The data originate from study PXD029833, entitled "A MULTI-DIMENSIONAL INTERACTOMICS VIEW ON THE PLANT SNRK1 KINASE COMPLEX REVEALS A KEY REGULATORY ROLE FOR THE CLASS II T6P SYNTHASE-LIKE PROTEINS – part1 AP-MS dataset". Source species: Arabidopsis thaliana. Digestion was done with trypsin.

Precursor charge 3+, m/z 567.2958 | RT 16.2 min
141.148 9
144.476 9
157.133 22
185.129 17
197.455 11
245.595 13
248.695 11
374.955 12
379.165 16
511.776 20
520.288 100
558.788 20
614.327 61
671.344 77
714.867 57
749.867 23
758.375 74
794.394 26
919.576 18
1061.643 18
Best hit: LASSNSTPPTSRPSAAR
Conf.: 0.90
Formula: C69H118N24O26; Error: +0.4 ppm; Matched intensity: 73%; Bonds covered: 6 of 16; Residues whose order the peaks leave open: L1-A2, S6-T7, P9-R17
Explained peaks: 520.288 [y10++], 671.344 [y13++], 758.375 [b8], 614.327 [y12++], 714.867 [y14++], 749.867 [y15-NH3++], 157.133 [a2], 511.776 [y10-NH3++], 185.129 [b2]